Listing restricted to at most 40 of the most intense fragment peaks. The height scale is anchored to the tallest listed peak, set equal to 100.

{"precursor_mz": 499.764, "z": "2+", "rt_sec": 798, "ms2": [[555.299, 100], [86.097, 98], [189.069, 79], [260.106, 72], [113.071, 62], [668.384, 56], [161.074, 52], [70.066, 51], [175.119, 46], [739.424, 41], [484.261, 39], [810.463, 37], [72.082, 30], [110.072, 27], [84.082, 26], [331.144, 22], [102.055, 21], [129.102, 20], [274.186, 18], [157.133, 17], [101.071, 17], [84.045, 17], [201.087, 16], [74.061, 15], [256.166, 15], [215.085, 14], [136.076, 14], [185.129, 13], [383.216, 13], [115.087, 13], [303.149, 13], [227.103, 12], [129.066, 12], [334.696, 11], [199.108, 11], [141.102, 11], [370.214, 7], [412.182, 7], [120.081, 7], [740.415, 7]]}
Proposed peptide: GMAALATAHR, very strong, 99%
Modifications: none | Chemical formula: C41H71N15O12S | Share of listed intensity explained: 67% | Backbone bonds with an ion: 7 of 9 | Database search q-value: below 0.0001 | Source protein: Thiamine-monophosphate kinase (thiL, Q1CXQ9) | Residues: 104-113 | Species: Myxococcus xanthus | Neutral mass: 997.513 Da
Peaks accounted for: 175.119 y1, 383.216 y3, 484.261 y4, 555.299 y5, 668.384 y6, 334.696 y6^2, 739.424 y7, 370.214 y7^2, 810.463 y8, 189.069 b2, 260.106 b3, 331.144 b4, 161.074 a2, 303.149 a4, 157.133 int. AL-28, 185.129 int. AL, 256.166 int. AAL, 74.061 imm. T, 86.097 imm. L/I, 110.072 imm. H

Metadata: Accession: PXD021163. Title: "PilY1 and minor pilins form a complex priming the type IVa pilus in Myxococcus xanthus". Biological source: Myxococcus xanthus DK 1622. The sample: strain: DK1622 derivative. The peptides result from digestion with trypsin. MS/MS acquired on Q Exactive.